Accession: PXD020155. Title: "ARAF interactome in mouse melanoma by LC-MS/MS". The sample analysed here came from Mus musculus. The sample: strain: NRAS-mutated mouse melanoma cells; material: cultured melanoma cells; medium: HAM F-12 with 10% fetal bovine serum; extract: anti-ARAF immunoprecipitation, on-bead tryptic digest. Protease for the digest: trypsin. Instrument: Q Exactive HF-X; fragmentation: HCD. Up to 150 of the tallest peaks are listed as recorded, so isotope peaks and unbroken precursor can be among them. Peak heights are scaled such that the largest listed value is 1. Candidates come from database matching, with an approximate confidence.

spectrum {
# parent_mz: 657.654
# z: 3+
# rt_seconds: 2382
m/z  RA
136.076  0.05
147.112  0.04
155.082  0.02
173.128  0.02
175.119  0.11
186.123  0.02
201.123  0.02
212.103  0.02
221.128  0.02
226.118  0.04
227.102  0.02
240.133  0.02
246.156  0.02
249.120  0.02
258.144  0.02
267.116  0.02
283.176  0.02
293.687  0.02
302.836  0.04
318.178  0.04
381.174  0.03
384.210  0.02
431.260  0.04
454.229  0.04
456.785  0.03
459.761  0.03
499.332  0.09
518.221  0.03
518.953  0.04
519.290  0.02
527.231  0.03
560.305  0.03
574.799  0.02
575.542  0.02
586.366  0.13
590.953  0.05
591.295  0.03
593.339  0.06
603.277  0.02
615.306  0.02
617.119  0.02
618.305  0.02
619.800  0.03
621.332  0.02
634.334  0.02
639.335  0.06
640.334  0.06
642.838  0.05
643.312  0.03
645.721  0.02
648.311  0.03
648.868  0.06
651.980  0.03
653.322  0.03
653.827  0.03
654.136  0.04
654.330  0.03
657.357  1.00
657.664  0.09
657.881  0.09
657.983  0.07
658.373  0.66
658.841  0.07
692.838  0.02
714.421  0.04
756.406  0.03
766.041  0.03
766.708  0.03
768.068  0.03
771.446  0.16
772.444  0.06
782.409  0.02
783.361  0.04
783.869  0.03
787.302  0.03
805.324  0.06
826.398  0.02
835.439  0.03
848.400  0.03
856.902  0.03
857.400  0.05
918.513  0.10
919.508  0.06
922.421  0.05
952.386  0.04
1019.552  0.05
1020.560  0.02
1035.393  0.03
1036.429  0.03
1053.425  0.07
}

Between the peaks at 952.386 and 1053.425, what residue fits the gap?
Peak-to-peak difference 101.039; matches threonine (T), residue mass 101.048.

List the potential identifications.
KEESEDSFTFGQSPVKR (confident)

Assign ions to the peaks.
- 175.119: y1
- 499.332: y4
- 586.366: y5
- 293.687: y5 2+
- 714.421: y6
- 771.446: y7
- 918.513: y8
- 459.761: y8 2+
- 1019.552: y9
- 857.400: y15 2+
- 258.144: b2
- 805.324: b7
- 952.386: b8
- 1053.425: b9
- 527.231: b9 2+
- 848.400: y15-H2O 2+
- 240.133: b2-H2O
- 787.302: b7-H2O
- 518.221: b9-H2O 2+
- 651.980: prec-NH3 3+
- 221.128: internal FT-CO
- 249.120: internal FT
- 772.444: y7 isotope
- 919.508: y8 isotope
- 1020.560: y9 isotope

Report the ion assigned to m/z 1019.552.
m/z 1019.552, ion y9, the last 9 residues (TFGQSPVKR), charge 1+.

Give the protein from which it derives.
S1 RNA-binding domain-containing protein 1 (Srbd1, Q497V5), residues 162 to 178.

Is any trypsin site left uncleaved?
The sequence shows 2: after K1 and K16.

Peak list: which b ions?
b2, b7, b8 and b9.